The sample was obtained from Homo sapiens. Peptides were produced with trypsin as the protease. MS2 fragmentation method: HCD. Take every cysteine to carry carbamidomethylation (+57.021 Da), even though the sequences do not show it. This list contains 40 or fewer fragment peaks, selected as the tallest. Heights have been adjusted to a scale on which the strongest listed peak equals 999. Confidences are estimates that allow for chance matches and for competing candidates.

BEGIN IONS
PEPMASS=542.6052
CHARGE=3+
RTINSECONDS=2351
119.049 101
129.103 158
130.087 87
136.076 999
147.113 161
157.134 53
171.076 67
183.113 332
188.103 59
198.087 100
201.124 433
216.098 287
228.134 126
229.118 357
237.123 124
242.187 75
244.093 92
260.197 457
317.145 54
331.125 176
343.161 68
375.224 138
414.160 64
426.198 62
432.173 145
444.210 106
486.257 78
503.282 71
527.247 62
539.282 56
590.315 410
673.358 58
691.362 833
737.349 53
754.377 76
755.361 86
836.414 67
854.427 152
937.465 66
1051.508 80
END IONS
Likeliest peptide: LDINTNTYTSQDLK
Confidence: 99%
Modifications: none | Chemical formula: C69H112N18O27 | Theoretical neutral mass: 1624.7944 Da | Matched intensity: 87% | Bond coverage: 8 of 13 | Precursor neutral mass: 1624.794 Da
Peaks accounted for:
  129.103 y1-H2O
  130.087 y1-NH3
  136.076 Imm-Y
  147.113 y1
  188.103 internal-NT-CO
  198.087 internal-NT-H2O
  201.124 a2
  216.098 internal-NT
  228.134 internal-IN
  229.118 b2
  242.187 y2-H2O
  244.093 internal-QD
  260.197 y2
  317.145 internal-TNT
  331.125 internal-SQD
  343.161 internal-DIN
  375.224 y3
  432.173 internal-TSQD
  444.210 internal-DINT
  486.257 y4-NH3
  503.282 y4
  539.282 b5-H2O
  590.315 y5
  673.358 y6-H2O
  691.362 y6
  754.377 b7-H2O
  755.361 b7-NH3
  836.414 y7-H2O
  854.427 y7
  937.465 y8-H2O
  1051.508 y9-H2O